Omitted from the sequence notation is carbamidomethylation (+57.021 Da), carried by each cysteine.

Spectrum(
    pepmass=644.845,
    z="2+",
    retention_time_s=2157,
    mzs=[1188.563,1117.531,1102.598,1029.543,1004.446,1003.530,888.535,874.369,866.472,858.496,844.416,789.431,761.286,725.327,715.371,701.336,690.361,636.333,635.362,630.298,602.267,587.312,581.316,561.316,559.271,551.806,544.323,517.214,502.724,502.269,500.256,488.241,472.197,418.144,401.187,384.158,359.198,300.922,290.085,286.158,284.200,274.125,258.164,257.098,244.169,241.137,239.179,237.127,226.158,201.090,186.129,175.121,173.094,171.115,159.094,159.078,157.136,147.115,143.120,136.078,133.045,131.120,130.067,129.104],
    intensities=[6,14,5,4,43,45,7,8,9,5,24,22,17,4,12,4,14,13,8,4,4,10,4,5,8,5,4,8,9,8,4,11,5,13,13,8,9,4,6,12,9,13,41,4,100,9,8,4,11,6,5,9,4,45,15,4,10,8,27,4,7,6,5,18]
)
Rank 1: WVDVVENSGKR
Chance of being right: 99%
Theoretical neutral mass: 1287.6571 Da
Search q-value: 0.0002
Source protein: Oligopeptidase F (pepF, A0AAW9K0X3)
Residues: 351-361
Precursor neutral mass: 1287.675 Da
Residues the ladder does not order: N7-K10
Marked peaks:
175.121  y1
561.316  y5
690.361  y6
789.431  y7
1003.530  y9
502.269  y9 2+
1102.598  y10
551.806  y10 2+
286.158  b2
401.187  b3
500.256  b4
581.316  b5-H2O
258.164  a2
636.333  prec-NH3 2+
159.094  immonium W

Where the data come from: Conditions of this sample: material: bacterial cells; medium: meat simulation medium; time: exponential growth phase. Digestion enzyme: trypsin. Acquired on Q Exactive HF-X with HCD.